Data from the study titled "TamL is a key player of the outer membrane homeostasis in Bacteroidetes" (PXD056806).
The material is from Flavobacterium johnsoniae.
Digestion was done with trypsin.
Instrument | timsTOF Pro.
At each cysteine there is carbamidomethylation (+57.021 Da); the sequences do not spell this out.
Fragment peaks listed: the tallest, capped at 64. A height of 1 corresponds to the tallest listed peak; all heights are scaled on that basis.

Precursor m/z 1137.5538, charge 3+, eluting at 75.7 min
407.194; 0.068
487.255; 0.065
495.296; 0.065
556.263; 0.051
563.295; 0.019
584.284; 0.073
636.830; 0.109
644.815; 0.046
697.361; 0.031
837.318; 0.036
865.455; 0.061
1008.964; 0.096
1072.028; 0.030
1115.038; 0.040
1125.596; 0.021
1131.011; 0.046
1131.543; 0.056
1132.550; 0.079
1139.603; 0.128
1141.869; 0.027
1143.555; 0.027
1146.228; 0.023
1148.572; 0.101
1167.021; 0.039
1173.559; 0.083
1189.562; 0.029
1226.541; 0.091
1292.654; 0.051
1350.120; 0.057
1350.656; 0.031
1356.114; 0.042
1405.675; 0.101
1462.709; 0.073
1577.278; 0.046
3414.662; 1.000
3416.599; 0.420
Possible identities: {"GTTNINLNYNNISFNEELSFPYSVPSGYKK": "low, 60%"}
Peak labels:
  636.83 y11²⁺
  1405.68 y24²⁺
  1462.71 y25²⁺
  487.26 b5
  495.30 y4
  1131.54 precursor-H2O³⁺
  697.36 b7-NH3
  1125.60 y10
  563.30 y10²⁺